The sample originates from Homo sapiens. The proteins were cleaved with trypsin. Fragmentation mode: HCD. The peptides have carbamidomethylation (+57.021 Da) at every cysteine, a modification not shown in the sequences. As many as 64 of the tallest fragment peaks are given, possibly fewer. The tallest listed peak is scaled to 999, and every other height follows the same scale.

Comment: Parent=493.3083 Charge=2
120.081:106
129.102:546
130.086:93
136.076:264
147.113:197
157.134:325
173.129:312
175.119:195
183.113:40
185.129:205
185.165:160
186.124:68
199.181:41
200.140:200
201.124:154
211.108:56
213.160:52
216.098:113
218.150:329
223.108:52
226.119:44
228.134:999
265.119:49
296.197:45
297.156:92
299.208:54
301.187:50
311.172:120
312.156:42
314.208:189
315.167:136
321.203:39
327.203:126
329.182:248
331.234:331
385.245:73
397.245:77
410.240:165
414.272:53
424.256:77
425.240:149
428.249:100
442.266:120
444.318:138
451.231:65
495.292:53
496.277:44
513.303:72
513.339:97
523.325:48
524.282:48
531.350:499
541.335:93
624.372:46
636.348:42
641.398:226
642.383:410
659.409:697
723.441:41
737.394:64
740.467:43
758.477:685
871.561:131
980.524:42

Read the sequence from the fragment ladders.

The precursor at m/z 493.3083, charge 2+, has a neutral mass of 984.602 Da.

y series, read from the C-terminus, starting from water plus a proton (19.018):
y1 147.113: +128.095 = K
y2 218.150: +71.037 = A
y3 331.234: +113.084 = L/I
y4 444.318: +113.084 = L/I
y5 531.350: +87.032 = S
y6 659.409: +128.059 = Q
y7 758.477: +99.068 = V
y8 871.561: +113.084 = L/I
Final y -> MH+: 114.05 = a gap consistent with N, or G + G

b series (read from the N-terminus; start 1.007, a proton):
b2 228.134: +227.127 = possibly A + R, or L/I + N, or Q + V
b3 327.203: +99.069 = V

So far the sequence reads <gap 114.05>LVQSLLAK, with masses in place of the unread parts. Mass does not tell L from I, so L stands for either.

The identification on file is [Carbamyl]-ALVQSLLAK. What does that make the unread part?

[Carbamyl]-A accounts for the 114.05 gap (calc. 114.043).
Total: 984.597 Da calculated, 984.602 Da from the precursor.

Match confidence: high
Ion assignments: 129.102 y1-18, 130.086 y1-17, 147.113 y1, 157.134 internal LA-28, 185.129 internal LA, 185.165 internal LV-28, 200.140 a2, 201.124 y2-17, 213.160 internal LV, 216.098 internal QS, 218.150 y2, 228.134 b2, 297.156 internal VQS-18, 299.208 a3, 311.172 internal QSL-18, 314.208 y3-17, 315.167 internal VQS, 321.203 y6-18(2+), 327.203 b3, 329.182 internal QSL, 331.234 y3, 385.245 internal SLLA, 428.249 internal LVQS, 442.266 internal QSLL, 444.318 y4, 513.339 y5-18, 524.282 b5-18, 531.350 y5, 641.398 y6-18, 642.383 y6-17, 659.409 y6, 740.467 y7-18, 758.477 y7, 871.561 y8